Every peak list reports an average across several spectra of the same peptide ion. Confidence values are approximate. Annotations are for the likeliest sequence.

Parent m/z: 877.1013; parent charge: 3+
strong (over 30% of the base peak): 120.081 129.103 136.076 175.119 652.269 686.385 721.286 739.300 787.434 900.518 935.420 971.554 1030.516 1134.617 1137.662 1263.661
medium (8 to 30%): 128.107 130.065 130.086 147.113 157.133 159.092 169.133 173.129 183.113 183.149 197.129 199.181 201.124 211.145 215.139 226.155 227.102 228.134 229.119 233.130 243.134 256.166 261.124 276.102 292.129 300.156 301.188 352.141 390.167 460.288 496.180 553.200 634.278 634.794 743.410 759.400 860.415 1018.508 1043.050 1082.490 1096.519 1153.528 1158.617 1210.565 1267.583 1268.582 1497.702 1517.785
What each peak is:
175.12: y1
460.29: y4
686.39: y6
787.43: y7
900.52: y8
971.55: y9
1134.62: y10
1263.66: y11
496.18: b4
553.20: b5
652.27: b6
739.30: b7
935.42: b9
1082.49: b10
1153.53: b11
1210.57: b12
1267.58: b13
721.29: b7-H2O
169.13: internal-PV-CO
197.13: internal-PV
201.12: internal-VE-CO
215.14: internal-IT
227.10: internal-PE
229.12: internal-VE
243.13: internal-EI
120.08: imm F
136.08: imm Y
1268.58: b13 iso1
Possible sequences:
- [Formyl]-NHDTGVSPVFAGGVEYAITPEIATR: 70%
- NHDT[Formyl]GVSPVFAGGVEYAITPEIATR: 30%
Species: Escherichia coli

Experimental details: Species of origin: Escherichia coli. For these spectra the fragmentation method was HCD.